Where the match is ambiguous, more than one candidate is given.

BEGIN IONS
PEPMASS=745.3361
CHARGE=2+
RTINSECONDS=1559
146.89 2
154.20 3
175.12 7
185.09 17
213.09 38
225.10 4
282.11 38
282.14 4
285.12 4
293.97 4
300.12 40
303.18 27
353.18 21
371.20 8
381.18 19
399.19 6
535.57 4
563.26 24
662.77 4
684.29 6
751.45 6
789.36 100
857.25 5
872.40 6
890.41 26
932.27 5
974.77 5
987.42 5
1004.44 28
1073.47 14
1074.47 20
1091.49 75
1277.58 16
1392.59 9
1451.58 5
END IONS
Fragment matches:
175.12 → y1 +R
303.18 → y2 +Q
563.26 → y4 +ME
789.36 → y6 +PE
890.41 → y7 +T
1091.49 → y9 +SN
1277.58 → y11 +SV
213.09 → b2 +PD
300.12 → b3 +S
399.19 → b4 +V
872.40 → y7-H2O
987.42 → y8-NH3
1073.47 → y9-H2O
1074.47 → y9-NH3
282.11 → b3-H2O
381.18 → b4-H2O
684.29 → b7-NH3
185.09 → a2
371.20 → a4
Ranked matches:
1) PDSVSNTPEMEQR | confident
Theoretical neutral mass: 1488.6515 Da
Error: +4.1 ppm
Cleavages seen: 8 of 12
Protein's organism: Homo sapiens
Neutral mass: 1488.658 Da
Residues whose order the peaks leave open: P1-D2, S5-N6, P8-E9, M10-E11

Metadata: Material from Homo sapiens was analysed. The method of fragmentation was HCD.